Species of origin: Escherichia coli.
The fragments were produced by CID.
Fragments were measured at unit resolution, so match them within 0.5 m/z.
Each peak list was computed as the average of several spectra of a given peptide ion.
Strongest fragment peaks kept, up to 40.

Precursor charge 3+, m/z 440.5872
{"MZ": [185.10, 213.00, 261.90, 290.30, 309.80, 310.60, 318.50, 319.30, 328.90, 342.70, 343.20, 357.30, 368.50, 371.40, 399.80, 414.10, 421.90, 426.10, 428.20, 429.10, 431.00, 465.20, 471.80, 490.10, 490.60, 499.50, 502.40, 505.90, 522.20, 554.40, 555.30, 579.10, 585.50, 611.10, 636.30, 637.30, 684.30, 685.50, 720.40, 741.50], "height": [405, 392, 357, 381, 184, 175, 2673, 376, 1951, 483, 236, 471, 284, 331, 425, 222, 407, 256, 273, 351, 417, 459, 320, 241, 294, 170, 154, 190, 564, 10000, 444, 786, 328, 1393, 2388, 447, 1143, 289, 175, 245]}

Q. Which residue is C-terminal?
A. K, lysine.

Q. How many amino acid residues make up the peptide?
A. 13 residues.

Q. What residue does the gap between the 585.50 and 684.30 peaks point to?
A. A gap of 98.80 fits valine (V), residue mass 99.07.

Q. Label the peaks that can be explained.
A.
185.10 a2
213.00 b2
290.30 y6^2
318.50 y7^2
342.70 b6^2
371.40 b7^2
399.80 b8^2
428.20 b9^2
465.20 y4
522.20 y5
554.40 y11^2
585.50 b5
611.10 y12^2
636.30 y7
637.30 y7 iso1
684.30 b6
741.50 b7

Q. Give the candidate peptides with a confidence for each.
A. VIKPFVGGGFGNK (0.99)

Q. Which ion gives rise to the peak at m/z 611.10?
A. The m/z 611.10 peak is y12^2, meaning the last 12 residues (IKPFVGGGFGNK), charge 2+.

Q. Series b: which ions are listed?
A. b2, b5, b6, b7, b8 and b9.